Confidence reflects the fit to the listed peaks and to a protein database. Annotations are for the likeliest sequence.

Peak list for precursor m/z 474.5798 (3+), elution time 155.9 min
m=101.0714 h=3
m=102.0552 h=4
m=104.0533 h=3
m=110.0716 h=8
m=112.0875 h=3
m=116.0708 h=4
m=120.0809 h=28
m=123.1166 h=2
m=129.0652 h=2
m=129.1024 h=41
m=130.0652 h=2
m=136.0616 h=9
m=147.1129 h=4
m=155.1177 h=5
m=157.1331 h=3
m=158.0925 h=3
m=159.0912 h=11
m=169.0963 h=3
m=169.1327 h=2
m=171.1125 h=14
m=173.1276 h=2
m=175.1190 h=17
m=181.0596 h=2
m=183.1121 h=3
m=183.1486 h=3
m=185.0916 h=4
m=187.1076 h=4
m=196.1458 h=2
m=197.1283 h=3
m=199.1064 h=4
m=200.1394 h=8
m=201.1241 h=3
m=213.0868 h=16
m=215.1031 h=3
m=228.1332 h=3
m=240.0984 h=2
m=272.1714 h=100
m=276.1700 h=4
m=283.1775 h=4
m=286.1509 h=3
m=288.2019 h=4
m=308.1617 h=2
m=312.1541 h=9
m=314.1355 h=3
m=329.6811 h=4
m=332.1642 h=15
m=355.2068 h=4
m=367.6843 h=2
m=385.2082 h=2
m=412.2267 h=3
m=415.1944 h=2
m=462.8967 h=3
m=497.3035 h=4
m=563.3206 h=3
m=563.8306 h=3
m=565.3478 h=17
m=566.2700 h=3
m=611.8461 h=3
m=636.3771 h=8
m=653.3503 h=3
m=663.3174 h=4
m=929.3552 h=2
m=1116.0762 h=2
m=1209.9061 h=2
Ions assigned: 112.0875 Imm-R-17, 120.0809 Imm-F, 158.0925 y1-17, 169.0963 internal-AP, 171.1125 a2, 175.1190 y1, 185.0916 internal-PD-28, 187.1076 internal-DV-28, 199.1064 b2, 200.1394 internal-KA, 213.0868 internal-PD, 215.1031 internal-DV, 272.1714 y2, 276.1700 internal-FK, 283.1775 y5-98^2+, 312.1541 internal-PDV, 314.1355 b3, 332.1642 y5^2+, 355.2068 y3-98, 367.6843 y6^2+, 563.3206 y10-98^2+, 565.3478 y5-98, 566.2700 y4, 611.8461 y11-98^2+, 636.3771 y6-98, 663.3174 y5
Proposed peptides:
1) TPDVFKAPLT[Phospho]PR, probability 99%
Chemical formula: C62H101N16O20P
Precursor mass error: +4.2 ppm
Backbone bonds with an ion: 7 of 11
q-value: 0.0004
Organism: Homo sapiens
Order not shown by the fragments: T1-P2, V4-K6, L9-T10

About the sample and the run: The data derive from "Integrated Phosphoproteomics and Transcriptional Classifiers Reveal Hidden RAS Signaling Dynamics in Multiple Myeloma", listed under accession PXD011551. The sample was sourced from Homo sapiens. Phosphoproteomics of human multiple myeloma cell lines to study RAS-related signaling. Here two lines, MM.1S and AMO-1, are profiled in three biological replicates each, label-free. Conditions of this sample: health: multiple myeloma; strain: MM.1S; extract: phosphopeptide enrichment (Fe3+-IMAC). Digested with trypsin. The fragmentation method was HCD, and the measurements were made on Q Exactive Plus.